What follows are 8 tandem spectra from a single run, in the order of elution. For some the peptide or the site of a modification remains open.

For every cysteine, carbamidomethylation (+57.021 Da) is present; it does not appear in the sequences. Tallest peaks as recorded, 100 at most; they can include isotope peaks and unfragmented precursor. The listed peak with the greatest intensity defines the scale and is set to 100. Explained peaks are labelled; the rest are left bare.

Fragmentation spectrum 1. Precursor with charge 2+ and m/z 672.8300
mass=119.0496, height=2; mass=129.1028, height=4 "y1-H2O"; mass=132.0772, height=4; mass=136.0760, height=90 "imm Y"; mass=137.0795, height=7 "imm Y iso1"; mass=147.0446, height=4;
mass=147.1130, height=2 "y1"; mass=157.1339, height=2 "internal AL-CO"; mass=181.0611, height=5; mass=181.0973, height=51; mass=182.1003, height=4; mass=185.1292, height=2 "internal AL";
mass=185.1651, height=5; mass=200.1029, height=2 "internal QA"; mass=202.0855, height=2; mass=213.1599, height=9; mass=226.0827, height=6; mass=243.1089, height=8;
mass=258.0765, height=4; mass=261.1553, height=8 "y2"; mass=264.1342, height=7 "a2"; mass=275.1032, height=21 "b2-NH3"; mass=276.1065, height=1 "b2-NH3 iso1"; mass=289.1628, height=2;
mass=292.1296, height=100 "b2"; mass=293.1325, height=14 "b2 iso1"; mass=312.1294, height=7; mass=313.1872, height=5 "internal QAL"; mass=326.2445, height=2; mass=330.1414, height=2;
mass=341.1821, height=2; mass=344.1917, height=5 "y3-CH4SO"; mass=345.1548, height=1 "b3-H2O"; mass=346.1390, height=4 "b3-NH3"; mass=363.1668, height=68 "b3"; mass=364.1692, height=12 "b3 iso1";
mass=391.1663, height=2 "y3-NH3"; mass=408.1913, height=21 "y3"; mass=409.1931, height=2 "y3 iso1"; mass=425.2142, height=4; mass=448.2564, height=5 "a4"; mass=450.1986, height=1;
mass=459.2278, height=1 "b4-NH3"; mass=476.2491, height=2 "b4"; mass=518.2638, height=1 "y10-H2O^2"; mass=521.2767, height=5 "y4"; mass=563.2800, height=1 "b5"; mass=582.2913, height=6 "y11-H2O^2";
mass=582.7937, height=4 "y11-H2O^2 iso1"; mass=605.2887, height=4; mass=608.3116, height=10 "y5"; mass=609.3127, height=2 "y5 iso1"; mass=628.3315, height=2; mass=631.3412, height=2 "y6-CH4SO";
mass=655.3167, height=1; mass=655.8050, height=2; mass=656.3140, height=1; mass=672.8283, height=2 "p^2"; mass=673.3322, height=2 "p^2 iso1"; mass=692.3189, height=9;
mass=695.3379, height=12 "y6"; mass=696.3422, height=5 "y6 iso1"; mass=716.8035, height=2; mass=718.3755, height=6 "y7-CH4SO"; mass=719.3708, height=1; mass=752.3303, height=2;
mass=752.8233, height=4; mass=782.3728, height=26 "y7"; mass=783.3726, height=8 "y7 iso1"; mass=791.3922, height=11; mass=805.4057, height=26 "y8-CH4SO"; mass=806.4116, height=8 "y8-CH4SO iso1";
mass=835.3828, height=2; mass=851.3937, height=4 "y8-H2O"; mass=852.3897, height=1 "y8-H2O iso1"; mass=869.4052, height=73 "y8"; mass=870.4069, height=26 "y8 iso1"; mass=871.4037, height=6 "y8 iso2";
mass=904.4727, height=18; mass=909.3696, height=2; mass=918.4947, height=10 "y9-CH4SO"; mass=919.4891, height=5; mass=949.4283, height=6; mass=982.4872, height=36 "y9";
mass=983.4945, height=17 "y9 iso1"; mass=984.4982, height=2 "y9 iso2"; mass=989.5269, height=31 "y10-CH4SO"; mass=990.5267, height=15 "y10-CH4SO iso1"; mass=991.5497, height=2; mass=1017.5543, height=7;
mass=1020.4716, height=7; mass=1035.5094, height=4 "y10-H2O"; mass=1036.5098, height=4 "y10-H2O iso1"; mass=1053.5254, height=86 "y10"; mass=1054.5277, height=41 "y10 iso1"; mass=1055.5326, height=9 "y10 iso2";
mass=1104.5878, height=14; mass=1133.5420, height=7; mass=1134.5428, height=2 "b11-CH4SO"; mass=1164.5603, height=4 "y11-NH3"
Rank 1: YQALSSSSIM[Oxidation]NK 99%
PTMs: oxidation on M10 | Elemental formula: C56H93N15O21S | Precursor mass error: +4.7 ppm | Protein match: Tropomodulin-1 (TMOD1, P28289) | Position in protein: 147-158

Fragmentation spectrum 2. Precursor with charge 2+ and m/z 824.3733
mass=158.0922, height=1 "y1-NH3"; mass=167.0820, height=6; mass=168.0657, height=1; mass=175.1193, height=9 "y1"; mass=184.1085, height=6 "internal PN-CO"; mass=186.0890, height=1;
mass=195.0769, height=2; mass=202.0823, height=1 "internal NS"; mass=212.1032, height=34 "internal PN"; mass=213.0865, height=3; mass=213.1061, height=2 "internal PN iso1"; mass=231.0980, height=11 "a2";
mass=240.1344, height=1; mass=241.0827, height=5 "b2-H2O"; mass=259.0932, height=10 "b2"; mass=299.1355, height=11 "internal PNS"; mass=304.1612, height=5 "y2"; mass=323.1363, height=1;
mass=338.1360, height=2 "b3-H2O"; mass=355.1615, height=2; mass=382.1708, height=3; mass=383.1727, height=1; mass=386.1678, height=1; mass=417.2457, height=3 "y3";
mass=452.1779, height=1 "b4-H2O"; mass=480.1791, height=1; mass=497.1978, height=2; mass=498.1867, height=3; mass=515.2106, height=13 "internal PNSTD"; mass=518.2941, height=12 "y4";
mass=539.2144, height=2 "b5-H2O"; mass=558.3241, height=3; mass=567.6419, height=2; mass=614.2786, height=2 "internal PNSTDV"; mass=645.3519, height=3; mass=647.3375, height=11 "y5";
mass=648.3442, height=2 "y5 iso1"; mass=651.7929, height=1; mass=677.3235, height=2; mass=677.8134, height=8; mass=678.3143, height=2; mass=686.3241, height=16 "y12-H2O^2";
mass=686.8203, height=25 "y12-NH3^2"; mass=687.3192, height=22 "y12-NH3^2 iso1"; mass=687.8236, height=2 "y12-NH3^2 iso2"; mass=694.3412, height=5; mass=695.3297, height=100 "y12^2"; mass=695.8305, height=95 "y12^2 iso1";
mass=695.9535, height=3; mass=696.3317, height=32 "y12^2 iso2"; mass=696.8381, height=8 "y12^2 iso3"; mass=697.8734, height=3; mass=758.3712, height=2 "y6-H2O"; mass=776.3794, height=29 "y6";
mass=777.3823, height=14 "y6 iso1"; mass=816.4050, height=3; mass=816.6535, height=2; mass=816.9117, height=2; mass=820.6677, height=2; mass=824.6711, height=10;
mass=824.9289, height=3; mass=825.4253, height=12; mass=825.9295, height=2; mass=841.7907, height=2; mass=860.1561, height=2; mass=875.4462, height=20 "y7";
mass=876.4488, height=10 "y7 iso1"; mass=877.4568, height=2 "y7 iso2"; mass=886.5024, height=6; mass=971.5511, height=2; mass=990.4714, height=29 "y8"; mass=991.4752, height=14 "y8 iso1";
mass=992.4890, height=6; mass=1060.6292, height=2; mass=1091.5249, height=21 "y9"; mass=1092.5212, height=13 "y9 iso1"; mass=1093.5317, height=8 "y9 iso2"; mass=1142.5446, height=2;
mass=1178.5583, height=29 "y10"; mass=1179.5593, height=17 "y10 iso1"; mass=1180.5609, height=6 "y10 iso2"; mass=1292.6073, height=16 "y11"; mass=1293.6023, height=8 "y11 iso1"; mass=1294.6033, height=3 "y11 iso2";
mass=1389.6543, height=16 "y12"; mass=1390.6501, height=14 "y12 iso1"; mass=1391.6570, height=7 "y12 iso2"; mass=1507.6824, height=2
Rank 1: EEPNSTDVEETLER 99%
PTMs: none | Elemental formula: C66H106N18O31 | Precursor mass error: +3.0 ppm | Protein match: Tropomodulin-1 (TMOD1, P28289) | Position in protein: 176-189

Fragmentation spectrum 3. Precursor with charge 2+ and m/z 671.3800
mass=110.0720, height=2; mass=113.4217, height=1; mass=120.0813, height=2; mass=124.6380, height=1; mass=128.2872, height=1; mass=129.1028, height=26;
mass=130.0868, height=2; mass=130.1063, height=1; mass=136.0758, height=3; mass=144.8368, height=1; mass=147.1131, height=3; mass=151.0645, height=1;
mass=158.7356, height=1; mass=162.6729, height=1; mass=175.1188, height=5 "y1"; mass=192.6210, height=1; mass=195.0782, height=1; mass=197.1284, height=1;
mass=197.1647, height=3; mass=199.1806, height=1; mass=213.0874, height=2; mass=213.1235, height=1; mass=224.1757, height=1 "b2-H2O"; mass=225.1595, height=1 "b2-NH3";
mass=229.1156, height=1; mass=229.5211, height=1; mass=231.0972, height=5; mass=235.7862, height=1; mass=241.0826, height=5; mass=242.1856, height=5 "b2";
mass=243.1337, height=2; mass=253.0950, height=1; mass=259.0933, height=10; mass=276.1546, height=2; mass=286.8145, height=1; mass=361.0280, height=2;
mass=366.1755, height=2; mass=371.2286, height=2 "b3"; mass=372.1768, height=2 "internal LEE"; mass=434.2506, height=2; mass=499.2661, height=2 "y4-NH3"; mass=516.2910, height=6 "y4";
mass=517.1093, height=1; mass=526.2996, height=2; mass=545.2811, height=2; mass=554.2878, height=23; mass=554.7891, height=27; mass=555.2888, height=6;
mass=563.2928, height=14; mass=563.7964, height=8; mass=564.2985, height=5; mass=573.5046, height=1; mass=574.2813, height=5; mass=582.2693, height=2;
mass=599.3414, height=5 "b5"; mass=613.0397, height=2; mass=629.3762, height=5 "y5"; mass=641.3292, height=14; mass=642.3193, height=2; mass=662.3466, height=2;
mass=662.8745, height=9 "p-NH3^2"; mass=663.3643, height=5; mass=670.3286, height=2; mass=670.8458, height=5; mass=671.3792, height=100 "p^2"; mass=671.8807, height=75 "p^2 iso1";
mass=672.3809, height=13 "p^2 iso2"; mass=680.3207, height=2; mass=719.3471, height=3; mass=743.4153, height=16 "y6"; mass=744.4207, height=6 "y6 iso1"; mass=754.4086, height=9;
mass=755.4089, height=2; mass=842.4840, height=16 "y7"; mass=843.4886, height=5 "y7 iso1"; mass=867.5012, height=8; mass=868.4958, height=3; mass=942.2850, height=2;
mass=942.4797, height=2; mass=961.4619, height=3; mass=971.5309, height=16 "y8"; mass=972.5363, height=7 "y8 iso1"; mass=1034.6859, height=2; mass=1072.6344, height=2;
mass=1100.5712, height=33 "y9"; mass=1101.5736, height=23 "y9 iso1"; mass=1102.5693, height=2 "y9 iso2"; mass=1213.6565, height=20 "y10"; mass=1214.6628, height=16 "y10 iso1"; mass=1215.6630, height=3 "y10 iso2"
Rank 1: KLEEVNLNNIR 99%
PTMs: none | Elemental formula: C57H100N18O19 | Precursor mass error: +3.2 ppm | Protein match: Tropomodulin-1 (TMOD1, P28289) | Position in protein: 196-206

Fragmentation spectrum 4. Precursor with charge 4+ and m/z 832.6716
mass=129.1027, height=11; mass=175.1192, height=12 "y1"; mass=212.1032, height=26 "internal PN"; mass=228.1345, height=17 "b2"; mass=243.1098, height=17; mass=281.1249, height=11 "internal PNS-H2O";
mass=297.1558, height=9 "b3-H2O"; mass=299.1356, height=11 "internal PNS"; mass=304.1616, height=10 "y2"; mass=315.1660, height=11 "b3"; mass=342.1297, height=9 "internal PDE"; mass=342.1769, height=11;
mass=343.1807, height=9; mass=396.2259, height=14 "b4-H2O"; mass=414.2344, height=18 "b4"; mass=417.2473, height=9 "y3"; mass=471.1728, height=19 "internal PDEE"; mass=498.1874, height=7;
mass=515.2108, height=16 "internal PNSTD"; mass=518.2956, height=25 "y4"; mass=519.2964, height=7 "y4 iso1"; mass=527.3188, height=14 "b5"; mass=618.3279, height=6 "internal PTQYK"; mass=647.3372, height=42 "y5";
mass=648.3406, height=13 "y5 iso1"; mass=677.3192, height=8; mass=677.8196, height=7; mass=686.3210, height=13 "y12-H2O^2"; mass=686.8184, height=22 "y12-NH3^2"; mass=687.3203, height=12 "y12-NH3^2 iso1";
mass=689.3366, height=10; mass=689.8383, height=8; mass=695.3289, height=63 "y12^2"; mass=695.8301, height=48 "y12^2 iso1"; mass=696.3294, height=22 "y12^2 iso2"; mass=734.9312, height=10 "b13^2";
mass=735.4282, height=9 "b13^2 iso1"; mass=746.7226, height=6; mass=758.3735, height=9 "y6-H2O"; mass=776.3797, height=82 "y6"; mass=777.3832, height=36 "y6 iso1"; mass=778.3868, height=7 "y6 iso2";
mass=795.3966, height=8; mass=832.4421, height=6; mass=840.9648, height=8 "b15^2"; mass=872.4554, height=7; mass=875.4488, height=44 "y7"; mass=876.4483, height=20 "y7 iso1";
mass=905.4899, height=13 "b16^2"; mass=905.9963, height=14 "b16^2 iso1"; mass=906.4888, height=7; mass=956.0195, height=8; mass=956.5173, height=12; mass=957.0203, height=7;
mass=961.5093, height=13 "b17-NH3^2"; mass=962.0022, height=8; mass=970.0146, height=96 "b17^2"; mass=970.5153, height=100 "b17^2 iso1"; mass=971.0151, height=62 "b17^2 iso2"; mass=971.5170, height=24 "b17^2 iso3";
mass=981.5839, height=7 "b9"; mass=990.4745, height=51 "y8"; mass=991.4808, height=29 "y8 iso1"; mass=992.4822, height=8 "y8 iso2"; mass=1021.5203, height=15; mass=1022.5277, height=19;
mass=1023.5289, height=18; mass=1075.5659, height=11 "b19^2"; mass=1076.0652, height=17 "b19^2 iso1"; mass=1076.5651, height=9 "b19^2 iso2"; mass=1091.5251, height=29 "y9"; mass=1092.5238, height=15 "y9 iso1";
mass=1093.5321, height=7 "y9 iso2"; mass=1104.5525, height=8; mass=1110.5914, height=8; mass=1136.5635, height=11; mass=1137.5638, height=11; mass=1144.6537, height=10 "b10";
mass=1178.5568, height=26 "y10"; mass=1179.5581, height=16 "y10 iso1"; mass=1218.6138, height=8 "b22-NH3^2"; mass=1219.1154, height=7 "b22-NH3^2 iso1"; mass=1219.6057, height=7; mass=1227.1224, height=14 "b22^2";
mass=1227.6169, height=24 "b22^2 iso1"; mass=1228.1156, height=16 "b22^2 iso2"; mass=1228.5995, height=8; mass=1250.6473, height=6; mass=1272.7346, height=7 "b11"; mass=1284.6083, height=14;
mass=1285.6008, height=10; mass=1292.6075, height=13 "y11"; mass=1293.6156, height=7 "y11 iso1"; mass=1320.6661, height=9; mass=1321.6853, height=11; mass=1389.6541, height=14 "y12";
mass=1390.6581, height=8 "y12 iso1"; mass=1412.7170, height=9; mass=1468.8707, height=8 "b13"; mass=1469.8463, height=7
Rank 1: LNSVIKPTQYKPVPDEEPNSTDVEETLER 99%
PTMs: none | Elemental formula: C144H231N37O53 | Precursor mass error: +1.7 ppm | Protein match: Tropomodulin-1 (TMOD1, P28289) | Position in protein: 161-189

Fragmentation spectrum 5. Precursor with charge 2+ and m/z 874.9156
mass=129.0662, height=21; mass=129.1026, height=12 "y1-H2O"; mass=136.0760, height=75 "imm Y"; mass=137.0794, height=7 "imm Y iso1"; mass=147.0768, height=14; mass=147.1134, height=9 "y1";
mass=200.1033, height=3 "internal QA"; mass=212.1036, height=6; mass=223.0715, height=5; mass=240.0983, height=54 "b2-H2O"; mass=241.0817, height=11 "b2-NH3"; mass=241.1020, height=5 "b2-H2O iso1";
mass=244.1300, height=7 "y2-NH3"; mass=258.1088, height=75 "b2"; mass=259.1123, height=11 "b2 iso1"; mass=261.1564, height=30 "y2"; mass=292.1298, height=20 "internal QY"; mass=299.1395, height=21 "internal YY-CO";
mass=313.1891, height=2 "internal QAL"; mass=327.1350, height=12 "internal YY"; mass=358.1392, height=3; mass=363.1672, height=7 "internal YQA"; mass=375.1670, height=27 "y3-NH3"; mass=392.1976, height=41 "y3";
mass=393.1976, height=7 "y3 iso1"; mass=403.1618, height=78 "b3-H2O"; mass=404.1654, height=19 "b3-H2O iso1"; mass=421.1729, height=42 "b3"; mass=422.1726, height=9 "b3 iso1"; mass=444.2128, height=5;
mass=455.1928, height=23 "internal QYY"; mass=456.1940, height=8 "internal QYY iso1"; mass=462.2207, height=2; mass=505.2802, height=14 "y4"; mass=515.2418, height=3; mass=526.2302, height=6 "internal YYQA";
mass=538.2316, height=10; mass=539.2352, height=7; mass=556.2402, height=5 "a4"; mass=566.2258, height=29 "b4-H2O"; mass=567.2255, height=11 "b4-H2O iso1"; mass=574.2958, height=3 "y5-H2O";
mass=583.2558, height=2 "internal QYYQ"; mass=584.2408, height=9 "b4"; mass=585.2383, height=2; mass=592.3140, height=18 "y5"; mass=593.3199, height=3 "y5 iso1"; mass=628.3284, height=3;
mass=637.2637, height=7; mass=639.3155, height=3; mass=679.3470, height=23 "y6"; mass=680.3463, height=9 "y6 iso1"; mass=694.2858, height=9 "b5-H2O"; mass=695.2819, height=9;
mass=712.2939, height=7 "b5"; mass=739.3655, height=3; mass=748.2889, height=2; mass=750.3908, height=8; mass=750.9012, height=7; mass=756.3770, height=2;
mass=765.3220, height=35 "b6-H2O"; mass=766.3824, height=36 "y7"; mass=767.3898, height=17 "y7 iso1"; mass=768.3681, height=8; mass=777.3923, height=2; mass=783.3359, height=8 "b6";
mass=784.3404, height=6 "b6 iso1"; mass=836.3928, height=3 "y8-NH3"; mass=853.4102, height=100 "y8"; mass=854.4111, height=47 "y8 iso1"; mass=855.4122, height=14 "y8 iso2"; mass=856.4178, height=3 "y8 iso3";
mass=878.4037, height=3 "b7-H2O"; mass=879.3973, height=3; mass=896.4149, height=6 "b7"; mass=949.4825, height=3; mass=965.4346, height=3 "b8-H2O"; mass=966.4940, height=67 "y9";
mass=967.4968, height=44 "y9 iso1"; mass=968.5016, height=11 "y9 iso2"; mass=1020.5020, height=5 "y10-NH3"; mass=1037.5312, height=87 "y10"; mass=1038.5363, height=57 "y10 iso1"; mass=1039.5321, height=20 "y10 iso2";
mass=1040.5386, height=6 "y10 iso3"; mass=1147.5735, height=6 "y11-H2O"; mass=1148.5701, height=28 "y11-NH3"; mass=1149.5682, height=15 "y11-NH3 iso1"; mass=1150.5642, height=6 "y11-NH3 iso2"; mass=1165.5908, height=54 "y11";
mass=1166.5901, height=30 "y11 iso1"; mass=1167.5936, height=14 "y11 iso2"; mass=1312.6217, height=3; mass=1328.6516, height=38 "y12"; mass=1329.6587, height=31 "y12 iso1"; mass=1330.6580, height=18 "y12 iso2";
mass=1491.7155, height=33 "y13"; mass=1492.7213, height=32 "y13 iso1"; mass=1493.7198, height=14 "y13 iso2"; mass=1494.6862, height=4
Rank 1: Q[Deamidated]QYYQALSSSSIMNK 98%
PTMs: deamidation on Q1 | Elemental formula: C75H117N19O27S | Precursor mass error: +4.5 ppm | Protein match: Tropomodulin-1 (TMOD1, P28289) | Position in protein: 144-158

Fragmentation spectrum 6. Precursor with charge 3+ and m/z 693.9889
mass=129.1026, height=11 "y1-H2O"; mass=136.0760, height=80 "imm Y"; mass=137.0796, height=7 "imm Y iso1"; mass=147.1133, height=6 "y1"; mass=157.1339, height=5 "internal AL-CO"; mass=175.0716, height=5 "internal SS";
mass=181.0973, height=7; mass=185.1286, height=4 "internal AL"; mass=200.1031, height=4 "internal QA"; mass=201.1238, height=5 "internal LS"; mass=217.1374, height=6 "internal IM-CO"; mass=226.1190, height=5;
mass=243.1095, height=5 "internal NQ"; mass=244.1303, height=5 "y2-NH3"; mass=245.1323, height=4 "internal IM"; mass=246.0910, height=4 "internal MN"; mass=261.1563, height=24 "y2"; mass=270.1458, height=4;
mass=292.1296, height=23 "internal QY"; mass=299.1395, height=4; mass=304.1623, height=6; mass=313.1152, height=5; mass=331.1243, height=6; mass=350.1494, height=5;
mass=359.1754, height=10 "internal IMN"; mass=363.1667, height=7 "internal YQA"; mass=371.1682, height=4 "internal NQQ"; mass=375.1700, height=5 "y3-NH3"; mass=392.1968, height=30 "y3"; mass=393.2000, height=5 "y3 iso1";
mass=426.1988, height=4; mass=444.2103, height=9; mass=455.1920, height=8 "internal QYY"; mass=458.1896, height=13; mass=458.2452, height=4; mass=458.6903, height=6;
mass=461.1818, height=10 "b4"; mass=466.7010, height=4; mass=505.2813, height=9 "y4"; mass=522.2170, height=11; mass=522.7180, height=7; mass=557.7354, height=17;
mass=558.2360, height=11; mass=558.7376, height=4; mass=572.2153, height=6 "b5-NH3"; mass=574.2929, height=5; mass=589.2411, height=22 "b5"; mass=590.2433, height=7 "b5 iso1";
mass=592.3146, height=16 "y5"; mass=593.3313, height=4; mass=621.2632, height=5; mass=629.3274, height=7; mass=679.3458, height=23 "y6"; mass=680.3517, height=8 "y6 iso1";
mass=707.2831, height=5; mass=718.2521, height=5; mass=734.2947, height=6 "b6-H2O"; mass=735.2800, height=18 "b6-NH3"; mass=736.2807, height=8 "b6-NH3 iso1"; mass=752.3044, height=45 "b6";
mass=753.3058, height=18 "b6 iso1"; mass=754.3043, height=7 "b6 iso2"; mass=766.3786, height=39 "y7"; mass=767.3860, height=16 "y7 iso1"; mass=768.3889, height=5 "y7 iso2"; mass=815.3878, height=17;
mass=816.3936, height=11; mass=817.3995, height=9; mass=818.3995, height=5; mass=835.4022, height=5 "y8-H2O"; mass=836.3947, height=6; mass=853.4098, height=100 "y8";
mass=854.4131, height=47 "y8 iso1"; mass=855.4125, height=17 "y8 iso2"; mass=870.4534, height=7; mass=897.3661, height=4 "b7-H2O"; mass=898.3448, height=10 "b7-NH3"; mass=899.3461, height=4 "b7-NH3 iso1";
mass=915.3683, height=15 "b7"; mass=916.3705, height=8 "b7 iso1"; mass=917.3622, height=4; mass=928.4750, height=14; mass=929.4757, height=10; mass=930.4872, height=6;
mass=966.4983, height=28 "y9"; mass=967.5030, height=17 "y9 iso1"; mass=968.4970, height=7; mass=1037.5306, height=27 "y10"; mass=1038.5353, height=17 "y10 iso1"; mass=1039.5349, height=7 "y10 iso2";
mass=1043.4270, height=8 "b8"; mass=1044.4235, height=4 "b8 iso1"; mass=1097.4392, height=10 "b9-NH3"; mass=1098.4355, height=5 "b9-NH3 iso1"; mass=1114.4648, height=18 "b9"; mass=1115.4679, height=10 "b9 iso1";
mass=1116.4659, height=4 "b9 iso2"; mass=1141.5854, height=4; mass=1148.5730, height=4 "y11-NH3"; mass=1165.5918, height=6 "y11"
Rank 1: MSNQQYYQALSSSSIMNK 99%
PTMs: none | Elemental formula: C87H138N24O31S2 | Precursor mass error: +2.3 ppm | Protein match: Tropomodulin-1 (TMOD1, P28289) | Position in protein: 141-158

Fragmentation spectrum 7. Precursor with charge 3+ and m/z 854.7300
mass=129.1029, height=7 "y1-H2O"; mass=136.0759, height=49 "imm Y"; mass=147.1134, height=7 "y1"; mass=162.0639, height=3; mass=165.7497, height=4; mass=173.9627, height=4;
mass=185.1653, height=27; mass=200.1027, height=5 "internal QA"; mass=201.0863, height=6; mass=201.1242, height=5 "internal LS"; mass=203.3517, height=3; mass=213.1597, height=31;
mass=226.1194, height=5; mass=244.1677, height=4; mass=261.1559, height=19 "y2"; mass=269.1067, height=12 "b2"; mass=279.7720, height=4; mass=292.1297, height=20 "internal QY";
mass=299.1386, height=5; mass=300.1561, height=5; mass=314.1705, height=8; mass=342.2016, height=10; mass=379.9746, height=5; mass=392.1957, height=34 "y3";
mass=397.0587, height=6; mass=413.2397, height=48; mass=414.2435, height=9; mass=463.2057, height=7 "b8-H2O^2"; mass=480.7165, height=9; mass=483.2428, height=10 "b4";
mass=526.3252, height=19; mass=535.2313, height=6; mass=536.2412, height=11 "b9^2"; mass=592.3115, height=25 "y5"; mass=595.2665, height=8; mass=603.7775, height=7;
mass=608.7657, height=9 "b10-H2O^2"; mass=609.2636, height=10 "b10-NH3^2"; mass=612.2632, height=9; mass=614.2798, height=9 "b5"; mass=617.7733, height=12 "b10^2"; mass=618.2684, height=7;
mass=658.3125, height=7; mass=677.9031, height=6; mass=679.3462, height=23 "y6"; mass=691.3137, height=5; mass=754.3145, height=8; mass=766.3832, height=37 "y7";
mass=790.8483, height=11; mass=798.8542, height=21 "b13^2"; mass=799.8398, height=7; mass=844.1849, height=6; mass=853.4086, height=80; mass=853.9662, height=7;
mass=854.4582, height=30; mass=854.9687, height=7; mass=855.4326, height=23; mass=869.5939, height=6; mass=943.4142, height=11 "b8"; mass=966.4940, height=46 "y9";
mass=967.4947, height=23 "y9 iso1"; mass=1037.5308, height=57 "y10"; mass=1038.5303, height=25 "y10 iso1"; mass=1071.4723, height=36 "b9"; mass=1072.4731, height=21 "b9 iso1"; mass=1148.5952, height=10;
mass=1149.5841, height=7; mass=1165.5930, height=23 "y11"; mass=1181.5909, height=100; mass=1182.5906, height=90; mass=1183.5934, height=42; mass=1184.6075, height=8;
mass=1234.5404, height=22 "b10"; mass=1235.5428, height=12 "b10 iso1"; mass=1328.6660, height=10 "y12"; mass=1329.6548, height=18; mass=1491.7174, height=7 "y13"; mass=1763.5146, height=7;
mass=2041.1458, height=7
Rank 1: MHTLMSNQQYYQALSSSSIMNK 99%
PTMs: none | Elemental formula: C108H172N30O36S3 | Precursor mass error: -1.2 ppm | Protein match: Tropomodulin-1 (TMOD1, P28289) | Position in protein: 137-158

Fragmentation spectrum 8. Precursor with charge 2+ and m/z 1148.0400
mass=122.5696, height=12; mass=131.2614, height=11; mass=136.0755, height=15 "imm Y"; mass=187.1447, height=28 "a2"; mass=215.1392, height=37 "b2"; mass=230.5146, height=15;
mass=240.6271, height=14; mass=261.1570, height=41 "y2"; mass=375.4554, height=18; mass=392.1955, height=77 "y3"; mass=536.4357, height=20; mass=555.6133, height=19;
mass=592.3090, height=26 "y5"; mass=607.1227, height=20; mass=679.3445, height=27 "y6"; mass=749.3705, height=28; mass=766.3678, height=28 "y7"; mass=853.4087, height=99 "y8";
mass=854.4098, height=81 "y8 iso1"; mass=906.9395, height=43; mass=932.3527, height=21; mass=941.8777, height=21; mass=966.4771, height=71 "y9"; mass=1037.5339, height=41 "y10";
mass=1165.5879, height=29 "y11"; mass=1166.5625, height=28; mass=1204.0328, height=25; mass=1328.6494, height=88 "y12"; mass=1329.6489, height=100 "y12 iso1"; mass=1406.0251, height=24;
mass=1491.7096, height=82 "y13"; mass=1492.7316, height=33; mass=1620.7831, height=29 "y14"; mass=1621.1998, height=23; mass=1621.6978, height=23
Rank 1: TLMSNQQ[Deamidated]YYQALSSSSIMNK 50%; alternatively TLMSN[Deamidated]QQYYQALSSSSIMNK 30%; alternatively TLMSNQ[Deamidated]QYYQALSSSSIMNK 15%
Protein match: Tropomodulin-1 (TMOD1, P28289) | Position in protein: 139-158

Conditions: The sample derives from Homo sapiens. Fragmentation used: HCD.